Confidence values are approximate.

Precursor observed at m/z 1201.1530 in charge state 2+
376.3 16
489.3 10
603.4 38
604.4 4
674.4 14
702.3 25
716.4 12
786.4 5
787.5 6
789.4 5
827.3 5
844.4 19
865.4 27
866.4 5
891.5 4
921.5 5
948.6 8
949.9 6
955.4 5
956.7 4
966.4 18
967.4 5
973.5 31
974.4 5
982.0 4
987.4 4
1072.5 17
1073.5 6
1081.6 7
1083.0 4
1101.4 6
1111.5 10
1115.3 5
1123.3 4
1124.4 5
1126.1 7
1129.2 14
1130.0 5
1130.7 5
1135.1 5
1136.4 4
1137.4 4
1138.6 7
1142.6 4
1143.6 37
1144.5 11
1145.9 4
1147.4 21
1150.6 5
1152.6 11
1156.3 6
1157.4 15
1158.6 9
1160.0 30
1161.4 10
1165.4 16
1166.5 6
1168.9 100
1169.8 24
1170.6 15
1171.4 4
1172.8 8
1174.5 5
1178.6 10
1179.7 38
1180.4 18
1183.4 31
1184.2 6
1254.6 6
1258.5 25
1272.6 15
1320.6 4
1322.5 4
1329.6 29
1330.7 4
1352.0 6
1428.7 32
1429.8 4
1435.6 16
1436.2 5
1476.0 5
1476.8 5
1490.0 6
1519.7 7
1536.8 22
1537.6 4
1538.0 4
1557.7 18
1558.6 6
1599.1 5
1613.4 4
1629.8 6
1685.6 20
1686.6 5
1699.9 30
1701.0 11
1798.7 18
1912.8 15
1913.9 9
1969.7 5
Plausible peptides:
  [+229.1629]-TTGNVYTYEAVEQLNIK[+229.1629] [firm]
Precursor error: -1.2 ppm
Share of listed intensity explained: 50%
Backbone bonds with an ion: 11 of 16
Organism: Mus musculus
Order taken from the database: T1-V5, N15-I16
Peak labels:
376.3 y1
489.3 y2 or b3
603.4 y3
604.4 y3 M+1
674.4 a5
702.3 b5
716.4 y4
844.4 y5
865.4 b6
866.4 b6 M+1
966.4 b7
967.4 b7 M+1
973.5 y6
974.4 y6 M+1
1072.5 y7
1073.5 y7 M+1
1111.5 b8-H2O
1143.6 y8
1144.5 y8 M+1
1254.6 y9-H2O
1258.5 b9
1272.6 y9
1329.6 b10
1330.7 b10 M+1
1428.7 b11
1429.8 b11 M+1
1435.6 y10
1519.7 y11-NH3
1536.8 y11
1537.6 y11 M+1
1557.7 b12
1558.6 b12 M+1
1685.6 b13
1686.6 b13 M+1
1699.9 y12
1701.0 y12 M+1
1798.7 b14 or y13
1912.8 b15 or y14

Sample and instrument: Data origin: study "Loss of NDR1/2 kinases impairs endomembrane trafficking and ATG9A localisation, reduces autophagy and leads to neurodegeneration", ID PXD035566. Sample origin: Mus musculus. Sample details: strain: C57BL/6J background; material: hippocampus; time: postnatal day 20; extract: total proteome (phospho-enrichment flow-through), high-pH reversed-phase fraction; tmt mix: 5 control and 5 Ndr1/2 double knockout hippocampi; fraction: high-pH fraction 4. The enzyme used for digestion was trypsin. The peptide ions were fragmented by CID; the mass spectrometer was Orbitrap Eclipse. Fragment tolerance: 0.5 m/z.